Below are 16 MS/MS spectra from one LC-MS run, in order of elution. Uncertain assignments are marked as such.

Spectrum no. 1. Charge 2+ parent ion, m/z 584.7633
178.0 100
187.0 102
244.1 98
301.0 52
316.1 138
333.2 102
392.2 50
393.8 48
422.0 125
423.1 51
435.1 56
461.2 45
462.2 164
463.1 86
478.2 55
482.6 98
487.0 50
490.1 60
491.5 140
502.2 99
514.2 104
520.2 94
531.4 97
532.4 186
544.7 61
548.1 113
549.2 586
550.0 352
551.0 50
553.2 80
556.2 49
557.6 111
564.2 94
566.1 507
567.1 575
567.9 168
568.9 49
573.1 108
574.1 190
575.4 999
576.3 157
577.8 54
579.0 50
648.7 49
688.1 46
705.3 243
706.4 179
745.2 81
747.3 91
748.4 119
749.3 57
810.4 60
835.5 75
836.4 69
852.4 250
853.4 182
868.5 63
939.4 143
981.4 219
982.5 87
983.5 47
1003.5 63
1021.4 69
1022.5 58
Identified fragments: 333.2 [y3 +SVK], 462.2 [y4 +E], 705.3 [y7 +DGA], 852.4 [y8 +F], 981.4 [y9 +E], 187.0 [b2 +GE], 316.1 [b3 +E], 463.1 [b4 +F], 1021.4 [b10], 1003.5 [b10-H2O], 435.1 [a4], 575.4 [prec-H2O++], 982.5 [y9 iso1]
Top hit: GEEFDGAESVK at M+1 0.99
PTMs: none | Chemical formula: C49H74N12O21 | Bonds covered: 6 of 10 | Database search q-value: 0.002 | Measured neutral mass: 1167.512 Da (M+1 peak)

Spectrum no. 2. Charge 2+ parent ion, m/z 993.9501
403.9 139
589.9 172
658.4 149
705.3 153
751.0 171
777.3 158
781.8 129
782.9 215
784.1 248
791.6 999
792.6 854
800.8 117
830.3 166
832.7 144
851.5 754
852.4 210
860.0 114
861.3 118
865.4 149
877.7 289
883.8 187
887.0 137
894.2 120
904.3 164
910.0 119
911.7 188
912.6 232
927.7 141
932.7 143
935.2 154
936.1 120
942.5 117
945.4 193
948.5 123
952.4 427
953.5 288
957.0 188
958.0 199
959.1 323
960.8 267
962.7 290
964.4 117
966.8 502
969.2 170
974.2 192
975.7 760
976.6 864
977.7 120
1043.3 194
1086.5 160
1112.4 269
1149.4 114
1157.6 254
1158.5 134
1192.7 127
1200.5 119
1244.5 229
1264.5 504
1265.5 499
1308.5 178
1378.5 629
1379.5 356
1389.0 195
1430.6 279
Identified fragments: 952.4 [y9], 1264.5 [y13], 1378.5 [y14 +N], 1149.4 [y12-H2O], 705.3 [b6-NH3], 945.4 [b9-H2O], 953.5 [y9 iso1], 1265.5 [y13 iso1], 1379.5 [y14 iso1]
Top hit: TMYLVNPSGAGGFDENGEK at M+1 0.80; other 0.20
Measured neutral mass: 1985.886 Da (M+1 peak)

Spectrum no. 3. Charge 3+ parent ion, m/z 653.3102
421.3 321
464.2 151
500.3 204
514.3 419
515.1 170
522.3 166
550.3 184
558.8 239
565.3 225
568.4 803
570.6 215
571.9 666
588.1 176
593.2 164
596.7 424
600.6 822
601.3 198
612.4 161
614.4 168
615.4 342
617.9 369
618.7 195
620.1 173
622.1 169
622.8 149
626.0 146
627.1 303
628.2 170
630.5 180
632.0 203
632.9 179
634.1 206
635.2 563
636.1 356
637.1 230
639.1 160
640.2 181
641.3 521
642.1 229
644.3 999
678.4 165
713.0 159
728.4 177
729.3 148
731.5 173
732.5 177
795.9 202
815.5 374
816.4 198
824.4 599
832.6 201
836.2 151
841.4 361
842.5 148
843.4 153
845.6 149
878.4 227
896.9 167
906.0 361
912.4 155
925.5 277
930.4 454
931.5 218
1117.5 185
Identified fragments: 565.3 [y5], 728.4 [y6 +Y], 815.5 [y7 +S], 930.4 [y8 +D], 558.8 [y9++ +W], 550.3 [b5], 841.4 [b7 +YQ], 514.3 [b8++ +W], 571.9 [b9++ +D], 615.4 [b10++ +S], 732.5 [b12++ +YA], 832.6 [b14++ +EA], 906.0 [b15++ +F], 522.3 [a5], 421.3 [b4 or b7++], 816.4 [y7 iso1], 842.5 [b7 iso1], 931.5 [y8 iso1]
Top hit: LHLGEYQWDSYAEAFK at M+1 0.99
PTMs: none | Chemical formula: C92H125N21O27 | Bonds covered: 9 of 15 | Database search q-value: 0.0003 | Measured neutral mass: 1956.909 Da (M+1 peak)

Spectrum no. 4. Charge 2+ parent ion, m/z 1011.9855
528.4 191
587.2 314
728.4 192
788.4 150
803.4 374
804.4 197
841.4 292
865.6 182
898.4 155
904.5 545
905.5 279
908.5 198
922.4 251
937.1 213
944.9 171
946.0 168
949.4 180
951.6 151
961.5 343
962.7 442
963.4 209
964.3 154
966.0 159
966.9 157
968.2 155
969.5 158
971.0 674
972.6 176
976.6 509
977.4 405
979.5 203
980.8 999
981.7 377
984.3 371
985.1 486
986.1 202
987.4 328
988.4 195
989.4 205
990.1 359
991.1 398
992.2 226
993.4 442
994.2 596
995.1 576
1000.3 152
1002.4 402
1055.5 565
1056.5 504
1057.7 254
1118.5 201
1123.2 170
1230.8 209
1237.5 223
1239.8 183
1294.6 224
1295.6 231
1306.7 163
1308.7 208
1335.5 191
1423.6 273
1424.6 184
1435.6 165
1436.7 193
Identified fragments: 587.2 [y5], 803.4 [y7 +TD], 904.5 [y8 +T], 1237.5 [y11 +GYL], 1294.6 [y12 +G], 1423.6 [y13 +E], 898.4 [y16++ +DWA], 528.4 [b4], 728.4 [b6 +AE], 1118.5 [b10], 1435.6 [b13 +TTD], 987.4 [b9-H2O], 1002.4 [prec-H2O++], 804.4 [y7 iso1], 905.5 [y8 iso1], 988.4 [b9-H2O iso1], 1424.6 [y13 iso1]
Top hit: LIDWAEGGYLTTDSPMPR at M+1 0.99
PTMs: none | Chemical formula: C90H136N22O29S | Bonds covered: 8 of 17 | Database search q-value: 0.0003 | Measured neutral mass: 2021.956 Da (M+1 peak)

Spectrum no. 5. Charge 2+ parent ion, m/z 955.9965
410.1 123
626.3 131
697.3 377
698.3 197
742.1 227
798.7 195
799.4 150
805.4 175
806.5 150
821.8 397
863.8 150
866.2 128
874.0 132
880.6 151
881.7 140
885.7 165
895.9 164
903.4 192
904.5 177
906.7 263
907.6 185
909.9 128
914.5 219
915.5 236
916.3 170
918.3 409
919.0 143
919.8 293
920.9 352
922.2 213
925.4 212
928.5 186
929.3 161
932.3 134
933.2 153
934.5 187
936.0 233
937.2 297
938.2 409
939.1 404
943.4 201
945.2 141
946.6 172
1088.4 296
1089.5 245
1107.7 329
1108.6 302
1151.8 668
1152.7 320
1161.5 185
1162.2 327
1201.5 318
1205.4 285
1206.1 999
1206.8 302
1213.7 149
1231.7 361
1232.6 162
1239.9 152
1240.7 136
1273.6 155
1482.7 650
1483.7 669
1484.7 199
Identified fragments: 626.3 [y6], 697.3 [y7 +A], 1088.4 [y10 +EYV], 1201.5 [y11 +I], 1482.7 [y14 +PLA], 742.1 [y14++], 798.7 [y15++ +L], 1213.7 [b11], 410.1 [b4-H2O], 805.4 [b8-NH3], 934.5 [b9-NH3], 946.6 [prec-H2O++], 698.3 [y7 iso1], 1089.5 [y10 iso1], 1483.7 [y14 iso1]
Top hit: INSLPLAIEYVANHPMAG at M+1 0.75; other 0.25
Measured neutral mass: 1909.978 Da (M+1 peak)

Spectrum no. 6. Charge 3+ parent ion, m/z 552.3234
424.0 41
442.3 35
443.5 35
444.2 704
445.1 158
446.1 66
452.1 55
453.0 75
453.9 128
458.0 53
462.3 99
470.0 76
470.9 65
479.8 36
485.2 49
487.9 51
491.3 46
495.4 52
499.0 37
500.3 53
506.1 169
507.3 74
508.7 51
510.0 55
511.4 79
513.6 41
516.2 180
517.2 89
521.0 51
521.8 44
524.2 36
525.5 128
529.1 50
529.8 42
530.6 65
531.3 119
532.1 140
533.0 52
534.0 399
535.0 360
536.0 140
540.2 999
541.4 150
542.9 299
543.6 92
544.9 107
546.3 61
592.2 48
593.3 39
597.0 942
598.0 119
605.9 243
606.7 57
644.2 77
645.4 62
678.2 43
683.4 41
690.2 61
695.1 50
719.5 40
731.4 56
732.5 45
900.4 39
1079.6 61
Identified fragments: 444.2 [y4], 462.3 [b10++], 506.1 [b11++ +S], 605.9 [b13++ +SL], 597.0 [b13-H2O++], 540.2 [b12-H2O++ or y5-NH3], 445.1 [y4 iso1]
Top hit: TPIGALLGSLSSLPATR at M+1 0.30; other 0.70
Measured neutral mass: 1653.948 Da (M+1 peak)

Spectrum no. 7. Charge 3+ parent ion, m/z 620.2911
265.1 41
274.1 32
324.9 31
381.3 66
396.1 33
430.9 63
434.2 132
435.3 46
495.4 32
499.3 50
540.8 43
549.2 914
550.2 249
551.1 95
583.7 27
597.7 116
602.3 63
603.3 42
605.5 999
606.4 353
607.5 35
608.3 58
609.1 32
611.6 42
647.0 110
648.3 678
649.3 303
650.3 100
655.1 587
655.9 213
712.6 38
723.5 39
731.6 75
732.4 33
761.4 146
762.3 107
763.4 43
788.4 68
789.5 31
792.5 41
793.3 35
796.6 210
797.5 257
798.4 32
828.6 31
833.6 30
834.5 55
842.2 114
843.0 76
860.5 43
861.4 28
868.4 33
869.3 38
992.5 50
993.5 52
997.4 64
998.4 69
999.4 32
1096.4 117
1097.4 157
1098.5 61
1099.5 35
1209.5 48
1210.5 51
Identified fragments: 274.1 [y2 +VR], 434.2 [y3 +C[+57.0215]], 549.2 [y4 +D], 648.3 [y5 +V], 761.4 [y6 +L], 860.5 [y7 +V], 430.9 [y7++], 495.4 [y8++ +E], 796.6 [y13++], 265.1 [b2 +TY], 396.1 [b3 +M], 868.4 [b7], 997.4 [b8 +E], 499.3 [b8++], 1096.4 [b9 +V], 1209.5 [b10 +L], 605.5 [b10++], 655.1 [b11++ +V], 792.5 [b13++ +DC[+57.0215]], 842.2 [b14++ +V], 435.3 [y3 iso1], 550.2 [y4 iso1], 649.3 [y5 iso1], 861.4 [y7 iso1]
Top hit: TYMPEM[+15.9949]VEVLVDC[+57.0215]VR at M+2 0.95
PTMs: oxidation on M6 and carbamidomethylation on C13 | Chemical formula: C79H129N19O26S3 | Bonds covered: 10 of 14 | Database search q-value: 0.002 | Measured neutral mass: 1857.851 Da (M+2 peak)

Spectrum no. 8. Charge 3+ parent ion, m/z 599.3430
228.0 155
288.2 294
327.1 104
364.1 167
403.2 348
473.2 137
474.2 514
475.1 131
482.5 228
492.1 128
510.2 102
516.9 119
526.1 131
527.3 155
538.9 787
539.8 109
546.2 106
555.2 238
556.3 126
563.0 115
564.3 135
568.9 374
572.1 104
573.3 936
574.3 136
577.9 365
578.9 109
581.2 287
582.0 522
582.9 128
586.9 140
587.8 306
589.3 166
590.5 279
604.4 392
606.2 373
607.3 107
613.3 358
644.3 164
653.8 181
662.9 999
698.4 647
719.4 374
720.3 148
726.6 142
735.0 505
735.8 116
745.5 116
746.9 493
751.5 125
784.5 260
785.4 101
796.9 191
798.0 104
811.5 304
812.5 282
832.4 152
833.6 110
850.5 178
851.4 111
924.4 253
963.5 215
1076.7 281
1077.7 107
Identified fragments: 364.1 [y3 +C[+57.0215]GK], 492.1 [y4 +Q], 606.2 [y5 +N], 719.4 [y6 +L], 832.4 [y7 +L], 735.0 [y13++], 784.5 [y14++ +V], 228.0 [b2 +LN], 327.1 [b3 +V], 751.5 [b7], 850.5 [b8 +V], 963.5 [b9 +L], 482.5 [b9++], 1076.7 [b10 +L], 538.9 [b10++], 474.2 [y4-H2O], 589.3 [y5-NH3], 473.2 [y8++ or b9-H2O++], 475.1 [y4-H2O iso1], 607.3 [y5 iso1], 720.3 [y6 iso1], 851.4 [b8 iso1], 1077.7 [b10 iso1]
Top hit: LNVPVDLVLLLNQC[+57.0215]GK at M+1 0.99
PTMs: carbamidomethylation on C14 | Chemical formula: C80H139N21O23S | Bonds covered: 9 of 15 | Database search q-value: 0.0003 | Measured neutral mass: 1795.007 Da (M+1 peak)

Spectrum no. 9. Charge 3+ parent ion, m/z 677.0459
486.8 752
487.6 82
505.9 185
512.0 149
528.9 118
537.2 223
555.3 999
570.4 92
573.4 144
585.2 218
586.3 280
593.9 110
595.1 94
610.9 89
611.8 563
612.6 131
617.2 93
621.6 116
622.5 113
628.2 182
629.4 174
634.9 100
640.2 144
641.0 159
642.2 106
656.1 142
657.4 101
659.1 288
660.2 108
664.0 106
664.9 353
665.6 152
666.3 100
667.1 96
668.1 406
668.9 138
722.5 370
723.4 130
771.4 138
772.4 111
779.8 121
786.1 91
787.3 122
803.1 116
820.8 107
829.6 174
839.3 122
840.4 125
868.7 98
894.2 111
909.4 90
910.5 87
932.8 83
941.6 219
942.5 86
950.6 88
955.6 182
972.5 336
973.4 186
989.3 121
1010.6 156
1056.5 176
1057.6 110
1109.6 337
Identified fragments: 972.5 [y9], 486.8 [y9++], 537.2 [y10++ +T], 593.9 [y11++ +L], 722.5 [y14++ +VSA], 829.6 [y16++ +TL], 894.2 [y17++ +E], 950.6 [y18++ +L], 585.2 [b6], 771.4 [b8 +VS], 955.6 [b10 +AL], 1056.5 [b11 +T], 666.3 [b7-H2O], 941.6 [b19++ or y18-H2O++], 973.4 [y9 iso1], 1057.6 [b11 iso1]
Top hit: GALETLVSALTPIETSQGLK at M+1 0.90
PTMs: none | Chemical formula: C89H154N22O31 | Bonds covered: 8 of 19 | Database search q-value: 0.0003 | Measured neutral mass: 2028.116 Da (M+1 peak)

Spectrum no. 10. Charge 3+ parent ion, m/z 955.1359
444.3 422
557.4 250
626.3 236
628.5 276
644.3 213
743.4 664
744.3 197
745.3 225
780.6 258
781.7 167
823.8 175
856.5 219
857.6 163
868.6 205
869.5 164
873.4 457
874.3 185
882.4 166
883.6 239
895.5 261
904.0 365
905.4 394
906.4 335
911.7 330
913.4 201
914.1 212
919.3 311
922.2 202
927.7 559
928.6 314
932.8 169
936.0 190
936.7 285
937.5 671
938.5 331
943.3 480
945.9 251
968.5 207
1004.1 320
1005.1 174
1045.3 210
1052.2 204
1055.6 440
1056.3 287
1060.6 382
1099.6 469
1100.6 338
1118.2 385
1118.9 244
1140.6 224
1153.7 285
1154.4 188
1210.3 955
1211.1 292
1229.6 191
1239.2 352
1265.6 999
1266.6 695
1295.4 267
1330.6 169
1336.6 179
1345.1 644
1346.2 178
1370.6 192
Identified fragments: 444.3 [y4], 557.4 [y5 +L], 743.4 [y7 +DA], 856.5 [y8 +L], 927.7 [y9 +A], 1099.6 [y11 +GD], 904.0 [y17++], 943.3 [b7], 1370.6 [b11], 882.4 [b14++ +YTE], 968.5 [b16++ +GD], 1004.1 [b17++ +A], 1060.6 [b18++ +L], 1118.2 [b19++ +D], 1153.7 [b20++ +A], 1210.3 [b21++ +L], 1295.4 [b23++ +GL], 1345.1 [b24++ +V], 1229.6 [b22-H2O++], 628.5 [y6 or b10++], 744.3 [y7 iso1], 928.6 [y9 iso1], 1100.6 [y11 iso1]
Top hit: WDHYLDLLQADYTEGDALDALGLVR at M+1 0.99
PTMs: none | Chemical formula: C129H192N32O42 | Bonds covered: 12 of 24 | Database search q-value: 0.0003 | Measured neutral mass: 2862.386 Da (M+1 peak)

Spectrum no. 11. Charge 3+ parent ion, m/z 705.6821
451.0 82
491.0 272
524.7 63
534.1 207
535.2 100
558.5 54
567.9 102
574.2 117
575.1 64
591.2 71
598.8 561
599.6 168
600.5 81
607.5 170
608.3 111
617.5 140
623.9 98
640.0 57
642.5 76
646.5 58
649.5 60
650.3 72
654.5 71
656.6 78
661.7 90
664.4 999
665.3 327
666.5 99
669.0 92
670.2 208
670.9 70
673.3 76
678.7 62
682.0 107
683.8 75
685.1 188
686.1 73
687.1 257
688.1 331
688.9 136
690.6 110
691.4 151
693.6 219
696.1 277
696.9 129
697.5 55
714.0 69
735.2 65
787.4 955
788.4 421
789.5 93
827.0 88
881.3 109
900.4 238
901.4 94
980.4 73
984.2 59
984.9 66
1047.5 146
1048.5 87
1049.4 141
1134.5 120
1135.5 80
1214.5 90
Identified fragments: 787.4 [y7], 900.4 [y8 +L], 1047.5 [y9 +F], 1134.5 [y10 +S], 567.9 [y10++], 617.5 [y11++ +V], 691.4 [y12++ +F], 574.2 [b6], 881.3 [b8 +C[+57.0215]F], 980.4 [b9 +V], 491.0 [b9++], 534.1 [b10++ +S], 1214.5 [b11 +F], 664.4 [b12++ +L], 827.0 [b15++ +PDI], 673.3 [y6-NH3], 1049.4 [b10-H2O], 598.8 [b11-H2O++], 788.4 [y7 iso1], 901.4 [y8 iso1], 1048.5 [y9 iso1], 1135.5 [y10 iso1]
Top hit: C[+57.0215]ASAAIC[+57.0215]FVSFLPDILDSK at M+1 0.99
PTMs: carbamidomethylation on C1 and carbamidomethylation on C7 | Chemical formula: C94H148N22O29S2 | Bonds covered: 8 of 18 | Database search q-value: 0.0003 | Measured neutral mass: 2114.024 Da (M+1 peak)

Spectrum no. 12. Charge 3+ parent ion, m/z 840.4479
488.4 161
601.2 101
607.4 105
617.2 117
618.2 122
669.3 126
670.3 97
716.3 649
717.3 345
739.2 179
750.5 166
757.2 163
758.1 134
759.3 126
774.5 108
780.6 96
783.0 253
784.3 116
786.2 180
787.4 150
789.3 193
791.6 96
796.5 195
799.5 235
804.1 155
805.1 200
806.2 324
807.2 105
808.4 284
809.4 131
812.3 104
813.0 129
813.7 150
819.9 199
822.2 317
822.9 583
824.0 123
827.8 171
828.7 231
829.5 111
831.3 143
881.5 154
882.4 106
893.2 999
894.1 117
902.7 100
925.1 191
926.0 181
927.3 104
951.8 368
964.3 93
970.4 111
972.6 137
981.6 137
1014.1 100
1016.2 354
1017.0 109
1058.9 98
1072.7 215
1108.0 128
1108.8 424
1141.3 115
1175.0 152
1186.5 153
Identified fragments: 488.4 [y4], 617.2 [y5 +E], 716.3 [y6 +V], 881.5 [y16++], 925.1 [y17++ +S], 981.6 [y18++ +L], 951.8 [b19++], 1016.2 [b20++ +E], 893.2 [b18-H2O++], 1072.7 [b21++ or y20-H2O++], 717.3 [y6 iso1]
Top hit: AVVSTVLSSSVEQVESTVVEIAER at M+1 0.80; other 0.20
Measured neutral mass: 2518.322 Da (M+1 peak)

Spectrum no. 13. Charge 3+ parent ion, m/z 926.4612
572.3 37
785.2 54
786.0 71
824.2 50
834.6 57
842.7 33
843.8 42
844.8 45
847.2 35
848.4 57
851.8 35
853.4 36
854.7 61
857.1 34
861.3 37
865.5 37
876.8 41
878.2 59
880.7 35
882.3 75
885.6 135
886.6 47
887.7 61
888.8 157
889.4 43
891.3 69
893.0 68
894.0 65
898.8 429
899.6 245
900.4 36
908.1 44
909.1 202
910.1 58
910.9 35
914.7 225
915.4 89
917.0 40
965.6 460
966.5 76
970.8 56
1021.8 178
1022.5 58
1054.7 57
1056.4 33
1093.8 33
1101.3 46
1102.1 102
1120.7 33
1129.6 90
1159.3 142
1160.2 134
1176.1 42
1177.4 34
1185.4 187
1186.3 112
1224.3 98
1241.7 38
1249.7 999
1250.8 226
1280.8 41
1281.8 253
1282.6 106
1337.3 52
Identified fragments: 572.3 [y4], 834.6 [y14++], 914.7 [y15++ +C[+57.0215]], 1021.8 [y17++ +LT], 1159.3 [y19++ +DC[+57.0215]], 847.2 [b7]
Top hit: LTDEDC[+57.0215]LTC[+57.0215]VDLLQSLLVDHLFR at M+2 0.70; LTDEDC[+57.0215]LTC[+57.0215]VDLLQ[+0.9840]SLLVDHLFR at M+1 0.15
Measured neutral mass: 2776.362 Da (M+2 peak)

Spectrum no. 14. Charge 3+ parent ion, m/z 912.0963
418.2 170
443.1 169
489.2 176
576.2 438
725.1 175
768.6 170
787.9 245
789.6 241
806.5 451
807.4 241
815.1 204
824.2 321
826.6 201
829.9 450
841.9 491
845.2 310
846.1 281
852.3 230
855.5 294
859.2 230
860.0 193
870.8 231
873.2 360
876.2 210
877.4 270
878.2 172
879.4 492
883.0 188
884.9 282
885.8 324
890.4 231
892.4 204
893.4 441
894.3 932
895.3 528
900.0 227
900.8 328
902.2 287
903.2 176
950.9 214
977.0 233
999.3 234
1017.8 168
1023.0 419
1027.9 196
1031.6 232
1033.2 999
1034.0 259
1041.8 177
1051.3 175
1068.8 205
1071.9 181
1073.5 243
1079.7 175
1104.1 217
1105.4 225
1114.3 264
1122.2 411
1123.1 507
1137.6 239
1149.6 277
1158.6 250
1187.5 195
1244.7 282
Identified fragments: 418.2 [y3 +GWR], 489.2 [y4 +A], 576.2 [y5 +S], 806.5 [y14++], 841.9 [y15++ +A], 885.8 [y16++ +S], 950.9 [y17++ +M], 1137.6 [y21++], 1051.3 [b10], 1122.2 [b11 +A], 845.2 [b16++], 1023.0 [b19++ +QQV], 1079.7 [b20++ +L], 1123.1 [b21++ +S], 1158.6 [b22++ +A], 443.1 [b4-NH3], 1105.4 [b11-NH3], 1114.3 [b21-H2O++], 1149.6 [b22-H2O++]
Top hit: DSEQSSQAMSAPEELVQQVLSAGWR at M+1 0.90
PTMs: none | Chemical formula: C114H181N33O43S | Bonds covered: 10 of 24 | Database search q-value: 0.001 | Measured neutral mass: 2733.267 Da (M+1 peak)

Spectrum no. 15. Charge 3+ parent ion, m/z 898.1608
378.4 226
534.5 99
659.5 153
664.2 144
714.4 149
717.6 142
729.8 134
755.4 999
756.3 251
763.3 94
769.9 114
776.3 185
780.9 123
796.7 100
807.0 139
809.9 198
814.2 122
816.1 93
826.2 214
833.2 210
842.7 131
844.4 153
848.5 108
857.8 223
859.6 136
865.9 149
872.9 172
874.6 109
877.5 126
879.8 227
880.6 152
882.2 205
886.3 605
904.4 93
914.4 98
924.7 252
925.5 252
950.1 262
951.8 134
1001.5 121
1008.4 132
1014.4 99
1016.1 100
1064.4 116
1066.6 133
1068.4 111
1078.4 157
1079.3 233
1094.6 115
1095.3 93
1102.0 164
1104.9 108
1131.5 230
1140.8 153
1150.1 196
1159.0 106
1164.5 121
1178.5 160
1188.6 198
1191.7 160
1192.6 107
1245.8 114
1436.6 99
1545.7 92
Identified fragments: 755.4 [y6], 378.4 [y6++], 925.5 [y8 +GL], 924.7 [y17++], 1188.6 [y22++], 844.4 [b8], 1131.5 [b22++], 714.4 [b7-NH3], 756.3 [y6 iso1]
Top hit: DTVAEQSIPALIQILSSGLPNLQQR at M+1 0.50; other 0.50
Measured neutral mass: 2691.461 Da (M+1 peak)

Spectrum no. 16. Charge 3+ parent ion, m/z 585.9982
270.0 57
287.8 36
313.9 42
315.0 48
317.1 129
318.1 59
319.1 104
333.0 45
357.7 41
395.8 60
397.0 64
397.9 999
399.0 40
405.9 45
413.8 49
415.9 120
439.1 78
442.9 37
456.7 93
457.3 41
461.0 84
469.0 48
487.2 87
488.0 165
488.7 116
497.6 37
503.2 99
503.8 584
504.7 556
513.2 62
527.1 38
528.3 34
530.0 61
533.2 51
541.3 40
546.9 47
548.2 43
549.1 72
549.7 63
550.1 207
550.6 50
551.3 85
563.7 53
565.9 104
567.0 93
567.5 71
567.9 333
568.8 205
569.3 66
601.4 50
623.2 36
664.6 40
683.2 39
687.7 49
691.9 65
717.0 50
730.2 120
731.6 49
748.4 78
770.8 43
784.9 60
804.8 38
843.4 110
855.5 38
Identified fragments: 601.4 [y5], 843.4 [y7 +IE], 456.7 [b9++]
Top hit: DADVVIEAVIEDLLLK at M+1 0.55; other 0.45
Measured neutral mass: 1754.973 Da (M+1 peak)

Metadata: The proteins were cleaved with trypsin. Fragmentation method: CID. Fragment m/z values are accurate only to about 0.5.